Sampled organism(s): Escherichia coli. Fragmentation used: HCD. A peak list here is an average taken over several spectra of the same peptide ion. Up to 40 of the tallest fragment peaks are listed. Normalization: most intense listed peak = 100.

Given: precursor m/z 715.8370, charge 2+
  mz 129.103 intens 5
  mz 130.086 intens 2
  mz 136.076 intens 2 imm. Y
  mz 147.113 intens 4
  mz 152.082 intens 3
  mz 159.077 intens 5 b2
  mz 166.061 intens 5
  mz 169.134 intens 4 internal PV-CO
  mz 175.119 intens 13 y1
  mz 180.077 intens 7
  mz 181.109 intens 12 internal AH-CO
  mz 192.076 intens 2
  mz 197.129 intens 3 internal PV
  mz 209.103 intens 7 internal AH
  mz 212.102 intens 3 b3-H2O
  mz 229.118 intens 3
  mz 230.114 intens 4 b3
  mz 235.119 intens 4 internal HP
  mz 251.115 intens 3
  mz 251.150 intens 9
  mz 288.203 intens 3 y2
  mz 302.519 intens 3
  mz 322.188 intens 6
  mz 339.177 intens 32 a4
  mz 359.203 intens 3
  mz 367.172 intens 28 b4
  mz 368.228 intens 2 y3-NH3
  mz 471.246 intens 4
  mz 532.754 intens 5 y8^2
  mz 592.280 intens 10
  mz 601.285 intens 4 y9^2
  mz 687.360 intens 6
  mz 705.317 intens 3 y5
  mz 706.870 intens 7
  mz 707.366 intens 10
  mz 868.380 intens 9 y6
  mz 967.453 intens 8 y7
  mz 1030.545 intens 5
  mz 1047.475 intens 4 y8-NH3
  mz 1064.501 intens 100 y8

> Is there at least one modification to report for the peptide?
Yes, it bears carbamidomethylation on C8 and carbamidomethylation on C9.

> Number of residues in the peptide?
It has 12 residues.

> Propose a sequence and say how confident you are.
  SAAHPVYC[+57.0215]C[+57.0215]PLR, 0.99

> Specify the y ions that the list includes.
y1, y2, y5, y6, y7, y8 and y9.

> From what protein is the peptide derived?
UPF0294 protein YafD (yafD, P0A8U2), residues 114 to 125.

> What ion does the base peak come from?
At m/z 1064.501: y8, corresponding to the last 8 residues (PVYCCPLR), charge 1+.